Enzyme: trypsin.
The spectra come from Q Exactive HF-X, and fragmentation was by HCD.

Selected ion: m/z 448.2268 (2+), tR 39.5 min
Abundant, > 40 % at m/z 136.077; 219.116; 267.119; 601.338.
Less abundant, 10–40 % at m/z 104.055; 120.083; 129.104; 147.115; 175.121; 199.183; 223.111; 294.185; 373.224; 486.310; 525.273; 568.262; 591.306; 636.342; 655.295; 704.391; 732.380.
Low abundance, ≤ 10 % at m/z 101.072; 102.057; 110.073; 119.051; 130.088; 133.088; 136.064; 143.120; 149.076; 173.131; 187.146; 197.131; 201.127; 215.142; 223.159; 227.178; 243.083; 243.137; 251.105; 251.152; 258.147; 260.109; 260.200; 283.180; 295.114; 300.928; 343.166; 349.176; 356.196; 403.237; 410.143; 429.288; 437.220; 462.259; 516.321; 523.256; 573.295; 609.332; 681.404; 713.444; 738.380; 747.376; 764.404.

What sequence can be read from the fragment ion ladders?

Given a precursor m/z of 448.2268 and a charge of 2+, the neutral mass equals 894.439 Da.

From the C-terminus, the y series, with water plus one proton (19.018) as its origin:
y1 175.121: +156.103 = R
y3 373.224: +198.103 = possibly P + T (order not shown)
y4 486.310: +113.086 = L/I
y5 601.338: +115.028 = D
y6 732.380: +131.042 = M
Last y ion to MH+: 163.07 = Y

b ladder from the N-terminus, baseline proton = 1.007:
b2 295.114: +294.107 = possibly F + M(+15.99), or M + Y (order not shown)
b3 410.143: +115.029 = D

The steps fix YMDL[198.103 Da]R, where a mass stands for residues that they leave open. Each L may be isoleucine.

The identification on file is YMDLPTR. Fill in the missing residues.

198.103: PT, 198.100 by calculation
Whole peptide: calculated 894.427 Da, measured 894.439.

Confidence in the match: 99%
Fragment matches: 104.055 -> imm. M; 136.077 -> imm. Y; 175.121 -> y1; 267.119 -> a2; 295.114 -> b2; 356.196 -> y3-17; 373.224 -> y3; 410.143 -> b3; 486.310 -> y4; 601.338 -> y5; 732.380 -> y6